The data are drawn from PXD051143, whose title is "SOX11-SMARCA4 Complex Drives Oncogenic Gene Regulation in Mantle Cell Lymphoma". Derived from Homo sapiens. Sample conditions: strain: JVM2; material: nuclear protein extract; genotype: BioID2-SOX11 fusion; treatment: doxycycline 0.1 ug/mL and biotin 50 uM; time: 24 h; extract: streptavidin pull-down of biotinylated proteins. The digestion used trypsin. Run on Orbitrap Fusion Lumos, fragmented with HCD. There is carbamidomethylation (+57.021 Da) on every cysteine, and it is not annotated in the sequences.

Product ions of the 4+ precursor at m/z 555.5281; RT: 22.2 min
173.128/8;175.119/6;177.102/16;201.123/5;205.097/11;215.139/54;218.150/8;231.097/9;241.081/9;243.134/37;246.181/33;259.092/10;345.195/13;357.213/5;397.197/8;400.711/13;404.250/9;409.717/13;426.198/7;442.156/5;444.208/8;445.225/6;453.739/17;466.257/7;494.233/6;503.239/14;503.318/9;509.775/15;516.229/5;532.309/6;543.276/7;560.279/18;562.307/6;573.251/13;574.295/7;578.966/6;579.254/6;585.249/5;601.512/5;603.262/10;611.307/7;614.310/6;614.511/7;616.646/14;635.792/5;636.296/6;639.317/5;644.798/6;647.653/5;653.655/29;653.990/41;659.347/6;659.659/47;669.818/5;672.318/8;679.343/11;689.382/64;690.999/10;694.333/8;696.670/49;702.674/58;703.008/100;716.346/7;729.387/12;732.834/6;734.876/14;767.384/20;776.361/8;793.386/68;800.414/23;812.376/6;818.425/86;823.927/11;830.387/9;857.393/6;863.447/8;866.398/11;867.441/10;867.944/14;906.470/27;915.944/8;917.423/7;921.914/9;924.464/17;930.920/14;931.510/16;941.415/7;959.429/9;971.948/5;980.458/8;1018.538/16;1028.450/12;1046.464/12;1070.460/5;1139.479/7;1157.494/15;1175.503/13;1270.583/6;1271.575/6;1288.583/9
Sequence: IEENSLKEEESIEGEKEVK (near certain)
Mods: none
Cleavages seen: 13 of 18
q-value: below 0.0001
Protein's organism: Homo sapiens
Observed mass: 2218.083 Da
Stretches of unproven order: K7-E9, G14-E15, K16-E17, V18-K19
Peaks accounted for:
y2: 246.181
y4: 503.318
y6: 689.382
y6++: 345.195
y7: 818.425
y7++: 409.717
y8: 931.510
y8++: 466.257
y9: 1018.538
y9++: 509.775
y10++: 574.295
y13++: 767.384
y14++: 823.927
y15++: 867.441
y16++: 924.464
y16+++: 616.646
y17+++: 659.659
y18+++: 702.674
b2: 243.134
b5: 573.251
b11: 1288.583
b11++: 644.798
y3-H2O: 357.213
y7-H2O: 800.414
y7-H2O++: 400.711
y12-H2O++: 694.333
y16-NH3++: 915.944
b11-H2O: 1270.583
b11-H2O++: 635.792
a2: 215.139
int SL-CO: 173.128
int SL: 201.123
int EE-CO: 231.097
int EE-H2O: 241.081
int EE: 259.092
int ENSL: 444.208
int KEEE: 516.229
b11-H2O++ isotope: 636.296
y18+++ isotope: 703.008
y15++ isotope: 867.944
b11-H2O isotope: 1271.575